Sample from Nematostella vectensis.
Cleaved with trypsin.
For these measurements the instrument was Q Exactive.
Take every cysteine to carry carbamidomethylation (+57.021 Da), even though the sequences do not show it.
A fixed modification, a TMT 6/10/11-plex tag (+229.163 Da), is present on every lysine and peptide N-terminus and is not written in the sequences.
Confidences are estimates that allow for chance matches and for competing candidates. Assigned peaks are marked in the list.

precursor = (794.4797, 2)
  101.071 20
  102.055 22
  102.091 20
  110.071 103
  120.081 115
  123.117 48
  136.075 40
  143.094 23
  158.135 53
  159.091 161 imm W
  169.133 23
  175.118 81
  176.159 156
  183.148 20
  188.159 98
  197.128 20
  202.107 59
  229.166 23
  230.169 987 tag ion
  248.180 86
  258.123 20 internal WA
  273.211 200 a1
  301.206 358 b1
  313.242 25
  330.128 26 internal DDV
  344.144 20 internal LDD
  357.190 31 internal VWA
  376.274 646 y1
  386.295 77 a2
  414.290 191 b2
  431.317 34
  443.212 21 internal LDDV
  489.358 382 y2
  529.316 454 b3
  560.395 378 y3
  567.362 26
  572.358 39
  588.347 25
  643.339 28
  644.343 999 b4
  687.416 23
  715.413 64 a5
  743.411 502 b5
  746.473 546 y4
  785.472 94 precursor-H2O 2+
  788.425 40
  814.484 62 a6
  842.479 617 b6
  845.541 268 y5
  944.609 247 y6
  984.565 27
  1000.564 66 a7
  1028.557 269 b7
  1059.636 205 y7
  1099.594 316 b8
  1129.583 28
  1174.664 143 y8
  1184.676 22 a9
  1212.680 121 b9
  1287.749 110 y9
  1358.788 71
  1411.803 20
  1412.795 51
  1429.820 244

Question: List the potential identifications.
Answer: ALDDVVWALK (confidence 0.99)

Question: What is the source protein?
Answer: Uncharacterized protein (NEMVEDRAFT_v1g241568, A7RYH8), residues 587 to 596.

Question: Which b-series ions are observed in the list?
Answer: b1, b2, b3, b4, b5, b6, b7, b8 and b9.

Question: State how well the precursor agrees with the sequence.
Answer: Theory gives m/z 794.4792; the error is then +0.7 ppm.

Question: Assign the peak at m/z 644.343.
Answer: The peak at m/z 644.343 is assigned to b4, which represents the first 4 residues (ALDD), charge 1+.